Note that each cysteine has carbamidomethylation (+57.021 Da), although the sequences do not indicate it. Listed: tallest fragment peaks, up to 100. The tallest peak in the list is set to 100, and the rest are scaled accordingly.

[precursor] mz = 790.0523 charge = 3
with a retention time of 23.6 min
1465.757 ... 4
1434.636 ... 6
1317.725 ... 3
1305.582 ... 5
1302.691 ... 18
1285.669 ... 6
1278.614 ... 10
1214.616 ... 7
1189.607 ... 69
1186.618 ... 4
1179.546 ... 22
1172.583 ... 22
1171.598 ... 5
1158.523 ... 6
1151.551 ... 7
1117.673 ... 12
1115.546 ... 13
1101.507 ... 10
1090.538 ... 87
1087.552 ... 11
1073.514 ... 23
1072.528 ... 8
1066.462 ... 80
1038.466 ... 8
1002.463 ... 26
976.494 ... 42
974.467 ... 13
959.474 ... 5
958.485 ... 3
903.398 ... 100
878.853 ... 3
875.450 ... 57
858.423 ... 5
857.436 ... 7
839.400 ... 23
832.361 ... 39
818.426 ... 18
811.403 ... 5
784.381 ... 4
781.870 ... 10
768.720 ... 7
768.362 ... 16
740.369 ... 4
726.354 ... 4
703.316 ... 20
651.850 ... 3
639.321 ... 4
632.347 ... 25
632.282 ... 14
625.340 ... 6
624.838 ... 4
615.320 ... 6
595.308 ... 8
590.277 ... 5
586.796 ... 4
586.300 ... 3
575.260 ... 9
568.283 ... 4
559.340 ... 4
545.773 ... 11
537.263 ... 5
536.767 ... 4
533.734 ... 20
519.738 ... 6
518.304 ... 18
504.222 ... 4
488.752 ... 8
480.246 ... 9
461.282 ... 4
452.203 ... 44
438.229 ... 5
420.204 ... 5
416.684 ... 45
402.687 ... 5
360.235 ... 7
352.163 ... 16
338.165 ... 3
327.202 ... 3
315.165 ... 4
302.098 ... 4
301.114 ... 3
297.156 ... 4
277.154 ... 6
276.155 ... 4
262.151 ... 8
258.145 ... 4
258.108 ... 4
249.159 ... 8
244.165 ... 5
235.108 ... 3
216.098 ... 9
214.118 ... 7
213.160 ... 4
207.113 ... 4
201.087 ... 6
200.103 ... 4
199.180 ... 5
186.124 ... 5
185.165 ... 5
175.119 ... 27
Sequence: RM(ox)EAAGAEAYIVNTGWNGTGKR
Reliability: 0.99
Lower-ranked matches: none found
Modified residues: oxidation on M2 | Calculated mass: 2367.1390 Da | Cleavages seen: 17 of 21 | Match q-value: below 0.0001 | Neutral mass: 2367.135 Da
Peak identities: 175.119 y_1 +R | 360.235 y_3 +GK | 461.282 y_4 +T | 518.304 y_5 +G | 632.347 y_6 +N | 818.426 y_7 +W | 875.450 y_8 +G | 438.229 y_8++ | 976.494 y_9 +T | 488.752 y_9++ | 1090.538 y_10 +N | 545.773 y_10++ | 1189.607 y_11 +V | 595.308 y_11++ | 1302.691 y_12 +I | 651.850 y_12++ | 1465.757 y_13 +Y | 504.222 b_4 | 575.260 b_5 +A | 632.282 b_6 +G | 703.316 b_7 +A | 352.163 b_7++ | 832.361 b_8 +E | 416.684 b_8++ | 903.398 b_9 +A | 452.203 b_9++ | 1066.462 b_10 +Y | 533.734 b_10++ | 1179.546 b_11 +I | 590.277 b_11++ | 1278.614 b_12 +V | 615.320 y_6-NH3 | 857.436 y_8-H2O | 858.423 y_8-NH3 | 958.485 y_9-H2O | 959.474 y_9-NH3 | 1072.528 y_10-H2O | 1073.514 y_10-NH3 | 536.767 y_10-H2O++ | 537.263 y_10-NH3++ | 1171.598 y_11-H2O | 1172.583 y_11-NH3 | 586.300 y_11-H2O++ | 586.796 y_11-NH3++ | 1285.669 y_12-NH3 | 568.283 b_6-CH4SO | 639.321 b_7-CH4SO | 768.362 b_8-CH4SO | 839.400 b_9-CH4SO | 1002.463 b_10-CH4SO | 1115.546 b_11-CH4SO | 1214.616 b_12-CH4SO | 1038.466 a_10 | 1151.551 a_11 | 768.720 precursor-CH4SO+++ | 784.381 precursor-NH3+++ | 185.165 internal IV-CO | 186.124 internal GK | 200.103 internal AAG | 201.087 internal EA | 207.113 internal AY-CO | 213.160 internal IV | 214.118 internal VN | 216.098 internal NT | 235.108 internal AY | 249.159 internal YI-CO | 258.108 internal GAE | 277.154 internal YI | 297.156 internal VNT-H2O | 315.165 internal VNT | 327.202 internal IVN

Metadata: Biological source: Aliivibrio salmonicida LFI1238. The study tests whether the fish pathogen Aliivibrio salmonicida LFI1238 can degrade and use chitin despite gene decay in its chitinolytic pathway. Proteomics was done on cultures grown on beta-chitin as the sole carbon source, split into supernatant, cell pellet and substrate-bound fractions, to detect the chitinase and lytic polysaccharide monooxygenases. Sample conditions: strain: LFI1238; medium: minimal medium with 1% beta-chitin as sole carbon source; time: mid-exponential phase. Proteins were cut into peptides with trypsin. Acquisition details: instrument Q Exactive, fragmentation HCD.